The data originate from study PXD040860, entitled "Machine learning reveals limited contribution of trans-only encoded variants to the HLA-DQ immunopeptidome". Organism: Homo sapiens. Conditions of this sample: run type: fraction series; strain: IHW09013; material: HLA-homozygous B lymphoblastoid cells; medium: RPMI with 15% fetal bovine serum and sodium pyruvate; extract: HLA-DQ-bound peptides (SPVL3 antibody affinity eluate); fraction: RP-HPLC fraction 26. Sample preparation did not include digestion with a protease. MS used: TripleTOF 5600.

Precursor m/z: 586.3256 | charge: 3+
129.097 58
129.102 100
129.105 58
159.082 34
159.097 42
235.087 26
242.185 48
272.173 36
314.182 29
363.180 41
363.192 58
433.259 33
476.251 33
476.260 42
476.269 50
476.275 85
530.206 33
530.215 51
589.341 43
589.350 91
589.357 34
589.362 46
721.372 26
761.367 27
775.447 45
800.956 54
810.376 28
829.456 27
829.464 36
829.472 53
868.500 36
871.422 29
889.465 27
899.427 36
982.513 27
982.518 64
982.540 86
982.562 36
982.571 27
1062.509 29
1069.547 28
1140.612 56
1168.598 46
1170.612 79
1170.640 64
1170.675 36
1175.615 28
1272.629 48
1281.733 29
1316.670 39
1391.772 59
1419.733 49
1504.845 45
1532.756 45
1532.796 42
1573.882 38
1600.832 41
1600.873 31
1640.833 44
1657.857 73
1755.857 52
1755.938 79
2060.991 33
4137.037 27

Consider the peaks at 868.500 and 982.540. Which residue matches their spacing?
Gap 114.040: asparagine (N), residue mass 114.043.

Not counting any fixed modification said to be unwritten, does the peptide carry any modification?
No modifications to list.

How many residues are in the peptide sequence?
It contains 16 residues.

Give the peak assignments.
235.087 y2 +SE, 363.192 y3 +K, 476.269 y4 +L, 589.357 y5 +L, 775.447 y6 +W, 889.465 y7 +N, 1316.670 y11, 1600.873 y14 +GNL, 800.956 y14++, 1657.857 y15 +G, 829.456 y15++, 868.500 b9, 982.540 b10 +N, 1168.598 b11 +W, 1281.733 b12 +L, 1170.612 y10-H2O, 1640.833 y15-NH3, 1504.845 b14-H2O, 129.102 a2, 1140.612 a11

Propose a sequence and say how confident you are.
1) VGGNLKGLENWLLKSE - confident

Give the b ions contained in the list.
b9, b10, b11 and b12.

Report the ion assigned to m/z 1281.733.
The ion b12 gives the peak at m/z 1281.733; it corresponds to the first 12 residues (VGGNLKGLENWL), charge 1+.

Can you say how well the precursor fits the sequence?
The error is +1.7 ppm, given a calculated m/z of 586.3246.

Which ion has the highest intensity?
The signal at m/z 129.102 is annotated a2: the first 2 residues (VG), charge 1+, minus CO.